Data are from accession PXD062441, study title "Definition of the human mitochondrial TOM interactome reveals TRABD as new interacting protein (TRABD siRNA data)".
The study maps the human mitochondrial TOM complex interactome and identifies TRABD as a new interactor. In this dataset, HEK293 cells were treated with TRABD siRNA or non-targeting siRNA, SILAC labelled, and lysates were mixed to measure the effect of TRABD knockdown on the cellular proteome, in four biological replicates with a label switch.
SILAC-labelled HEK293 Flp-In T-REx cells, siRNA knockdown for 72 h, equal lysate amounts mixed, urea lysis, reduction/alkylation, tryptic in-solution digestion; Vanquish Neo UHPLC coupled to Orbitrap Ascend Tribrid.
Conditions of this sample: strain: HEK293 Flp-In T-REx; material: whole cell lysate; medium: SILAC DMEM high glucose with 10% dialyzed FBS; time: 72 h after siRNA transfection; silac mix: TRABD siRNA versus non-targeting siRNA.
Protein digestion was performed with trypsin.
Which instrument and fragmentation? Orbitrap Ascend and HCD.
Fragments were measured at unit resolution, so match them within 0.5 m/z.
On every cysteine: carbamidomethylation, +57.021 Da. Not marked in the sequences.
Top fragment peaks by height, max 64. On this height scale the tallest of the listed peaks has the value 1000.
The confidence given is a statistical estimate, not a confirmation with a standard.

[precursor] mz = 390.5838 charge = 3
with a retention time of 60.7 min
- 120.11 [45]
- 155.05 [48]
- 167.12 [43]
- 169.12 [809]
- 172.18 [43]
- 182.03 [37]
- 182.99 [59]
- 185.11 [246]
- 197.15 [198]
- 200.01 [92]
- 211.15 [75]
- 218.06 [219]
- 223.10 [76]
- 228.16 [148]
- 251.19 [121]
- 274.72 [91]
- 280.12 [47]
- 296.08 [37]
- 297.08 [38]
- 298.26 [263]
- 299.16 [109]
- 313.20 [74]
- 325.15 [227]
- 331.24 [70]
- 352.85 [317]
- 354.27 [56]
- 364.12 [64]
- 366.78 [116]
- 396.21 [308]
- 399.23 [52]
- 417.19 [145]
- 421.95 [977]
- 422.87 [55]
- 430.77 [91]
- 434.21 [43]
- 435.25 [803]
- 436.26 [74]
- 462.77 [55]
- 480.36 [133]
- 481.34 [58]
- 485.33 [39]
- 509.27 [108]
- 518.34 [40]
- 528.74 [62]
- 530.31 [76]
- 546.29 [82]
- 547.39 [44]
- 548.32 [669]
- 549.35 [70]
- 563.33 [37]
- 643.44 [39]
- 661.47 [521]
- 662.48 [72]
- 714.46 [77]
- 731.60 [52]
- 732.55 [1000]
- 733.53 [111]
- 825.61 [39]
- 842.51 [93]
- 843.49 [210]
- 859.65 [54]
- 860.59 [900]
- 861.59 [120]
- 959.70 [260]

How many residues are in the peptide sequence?
A total of 10 residues.

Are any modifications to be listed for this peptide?
Yes, namely a heavy SILAC label on R10.

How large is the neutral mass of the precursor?
Neutral mass: 1168.730 Da; formula: (m/z − 1.00728) × 3.

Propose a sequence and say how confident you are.
IPVQALLHLR[+10.0083] [confident]

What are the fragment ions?
y1-H2O+ (167.12), y1+ (185.11), b2+ (211.15), y4++ (274.72), y2+ (298.26), y5++ (331.24), y9+++ (352.85), y6++ (366.78), y3-H2O+ (417.19), y7++ (430.77), y3+ (435.25), y3+ M+1 (436.26), y8++ (480.36), b5+ (509.27), y4+ (548.32), y4+ M+1 (549.35), y5+ (661.47), y5+ M+1 (662.48), y6+ (732.55), y6+ M+1 (733.53), y7-NH3+ (843.49), y7+ (860.59), y7+ M+1 (861.59), y8+ (959.70)

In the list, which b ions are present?
b2 and b5.